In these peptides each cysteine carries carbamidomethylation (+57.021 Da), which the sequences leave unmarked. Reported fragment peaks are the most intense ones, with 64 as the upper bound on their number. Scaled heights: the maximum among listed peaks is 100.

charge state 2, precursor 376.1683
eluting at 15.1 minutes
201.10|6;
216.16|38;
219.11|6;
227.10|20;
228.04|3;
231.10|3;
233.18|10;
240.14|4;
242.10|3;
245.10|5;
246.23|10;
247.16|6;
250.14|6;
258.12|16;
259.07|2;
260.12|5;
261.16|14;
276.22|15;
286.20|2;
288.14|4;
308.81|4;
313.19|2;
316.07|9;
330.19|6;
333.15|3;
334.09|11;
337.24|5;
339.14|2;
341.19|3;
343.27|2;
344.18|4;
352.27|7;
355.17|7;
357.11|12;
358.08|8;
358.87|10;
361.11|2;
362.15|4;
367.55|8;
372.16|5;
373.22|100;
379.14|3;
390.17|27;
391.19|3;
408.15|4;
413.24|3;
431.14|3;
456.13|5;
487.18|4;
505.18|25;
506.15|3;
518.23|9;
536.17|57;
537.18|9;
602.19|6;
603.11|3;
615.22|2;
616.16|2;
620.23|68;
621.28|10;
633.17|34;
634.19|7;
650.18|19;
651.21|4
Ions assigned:
| m/z | ion |
|---|---|
| 219.11 | a2 |
| 246.23 | y2 |
| 316.07 | y3-NH3 |
| 333.15 | y3 |
| 334.09 | a3 |
| 362.15 | b3 |
| 372.16 | y4-H2O |
| 390.17 | y4 |
| 391.19 | y4 13C |
| 487.18 | y5-H2O |
| 505.18 | y5 |
| 602.19 | y6-H2O |
| 620.23 | y6 |
| 621.28 | y6 13C |
Candidate sequences:
- MDDGSVK [firm]
Modifications: none
Chemical formula: C29H50N8O13S
Monoisotopic mass: 750.3218 Da
Error: +0.3 ppm
Intensity explained: 27%
Backbone bonds with an ion: 5 of 6
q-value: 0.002
Precursor neutral mass: 750.322 Da
Order taken from the database: V6-K7

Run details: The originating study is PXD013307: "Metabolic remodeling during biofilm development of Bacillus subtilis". Species: Bacillus subtilis subsp. subtilis NCIB 3610 = ATCC 6051 = DSM 10. Sample conditions: strain: NCIB 3610; material: pellicle biofilm cells; time: 32 h. For digestion, trypsin was used. Fragmentation used: HCD. Fragment masses are of low resolution, good to about 0.5 m/z.